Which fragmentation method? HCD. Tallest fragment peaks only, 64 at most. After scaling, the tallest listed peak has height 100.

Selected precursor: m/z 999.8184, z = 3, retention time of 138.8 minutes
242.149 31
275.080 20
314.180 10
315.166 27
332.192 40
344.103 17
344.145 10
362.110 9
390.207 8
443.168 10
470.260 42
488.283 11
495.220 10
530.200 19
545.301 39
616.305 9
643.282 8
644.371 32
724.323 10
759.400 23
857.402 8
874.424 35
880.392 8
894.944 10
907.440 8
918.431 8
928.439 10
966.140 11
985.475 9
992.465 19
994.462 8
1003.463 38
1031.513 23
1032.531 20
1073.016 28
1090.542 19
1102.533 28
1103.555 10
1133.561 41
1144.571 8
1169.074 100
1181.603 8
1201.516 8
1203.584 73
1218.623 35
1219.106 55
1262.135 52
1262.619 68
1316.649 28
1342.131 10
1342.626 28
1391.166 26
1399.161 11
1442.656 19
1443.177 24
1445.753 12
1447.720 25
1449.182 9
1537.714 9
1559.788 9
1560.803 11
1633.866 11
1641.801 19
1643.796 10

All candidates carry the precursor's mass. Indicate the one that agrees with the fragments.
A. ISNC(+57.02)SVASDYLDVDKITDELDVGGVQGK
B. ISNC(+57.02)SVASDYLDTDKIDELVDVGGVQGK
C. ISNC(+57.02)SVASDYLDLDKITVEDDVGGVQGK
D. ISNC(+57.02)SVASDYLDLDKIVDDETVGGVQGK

(C)
Matched fragment ions of the b and y series: 14 for A, 14 for B, 18 for C and 16 for D.

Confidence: 0.99
Explained peaks:
y3: 332.19
y5: 488.28
y6: 545.30
y7: 644.37
y8: 759.40
y9: 874.42
y10: 1003.46
y11: 1102.53
y12: 1203.58
y15: 1559.79
y19^2: 1032.53
y21^2: 1133.56
y22^2: 1169.07
y23^2: 1218.62
y24^2: 1262.14
y25^2: 1342.13
y26^2: 1399.16
b3: 315.17
y7-17^2: 314.18
y9-17: 857.40
b6-18: 643.28
NC(+57.02) internal: 275.08
SNC(+57.02)-18 internal: 344.10
DLD internal: 344.15
SNC(+57.02) internal: 362.11
y25^2+i: 1342.63
y15+i: 1560.80